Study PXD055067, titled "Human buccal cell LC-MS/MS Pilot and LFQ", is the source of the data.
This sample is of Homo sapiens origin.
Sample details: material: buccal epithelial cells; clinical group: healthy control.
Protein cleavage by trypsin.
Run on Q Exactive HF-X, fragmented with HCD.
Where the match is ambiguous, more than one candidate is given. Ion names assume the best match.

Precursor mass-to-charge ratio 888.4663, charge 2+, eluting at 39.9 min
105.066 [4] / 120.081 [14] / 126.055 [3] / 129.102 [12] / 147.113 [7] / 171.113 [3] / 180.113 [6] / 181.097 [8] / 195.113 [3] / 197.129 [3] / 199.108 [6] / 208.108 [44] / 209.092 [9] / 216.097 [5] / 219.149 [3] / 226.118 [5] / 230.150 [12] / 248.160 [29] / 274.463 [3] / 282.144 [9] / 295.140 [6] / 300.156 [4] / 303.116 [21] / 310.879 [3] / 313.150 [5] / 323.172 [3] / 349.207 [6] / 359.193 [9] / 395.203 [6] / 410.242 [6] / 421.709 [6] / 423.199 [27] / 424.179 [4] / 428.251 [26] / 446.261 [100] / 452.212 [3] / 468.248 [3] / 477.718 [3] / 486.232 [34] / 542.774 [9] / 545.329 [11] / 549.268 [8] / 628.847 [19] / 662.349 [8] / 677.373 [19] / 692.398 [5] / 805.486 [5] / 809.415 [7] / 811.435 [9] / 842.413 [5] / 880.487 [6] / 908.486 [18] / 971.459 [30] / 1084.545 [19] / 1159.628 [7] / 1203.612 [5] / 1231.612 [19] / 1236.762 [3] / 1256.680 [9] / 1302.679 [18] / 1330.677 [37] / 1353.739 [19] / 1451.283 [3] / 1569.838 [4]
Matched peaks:
m/z 147.113: y1
m/z 248.160: y2
m/z 349.207: y3
m/z 446.261: y4
m/z 545.329: y5
m/z 692.398: y6
m/z 805.486: y7
m/z 1159.628: y10
m/z 1256.680: y11
m/z 628.847: y11(2+)
m/z 1353.739: y12
m/z 677.373: y12(2+)
m/z 226.118: b2
m/z 295.140: b3
m/z 423.199: b4
m/z 842.413: b8
m/z 971.459: b9
m/z 1084.545: b10
m/z 1231.612: b11
m/z 1330.677: b12
m/z 129.102: y1-H2O
m/z 230.150: y2-H2O
m/z 428.251: y4-H2O
m/z 208.108: b2-H2O
m/z 209.092: b2-NH3
m/z 395.203: a4
m/z 1203.612: a11
m/z 1302.679: a12
m/z 171.113: internal-PT-CO
m/z 181.097: internal-PT-H2O
m/z 195.113: internal-PP
m/z 197.129: internal-VP
m/z 199.108: internal-PT
m/z 282.144: internal-PTT-H2O
m/z 300.156: internal-PTT
m/z 323.172: internal-QPP
m/z 452.212: internal-PPQE
m/z 468.248: internal-PQEI
m/z 549.268: internal-PPPQE
m/z 662.349: internal-PPPQEI
m/z 120.081: F immonium
Peptide: QPS(-h2o)QPPPQEIFVPTTK
Reliability: weak, 60%
Not ruled out: PQS(-h2o)QPPPQEIFVPTTK [very weak, 5%]; something else [very weak, 35%]
Two adjacent residues could be the other way round.
Neutral mass: 1774.918 Da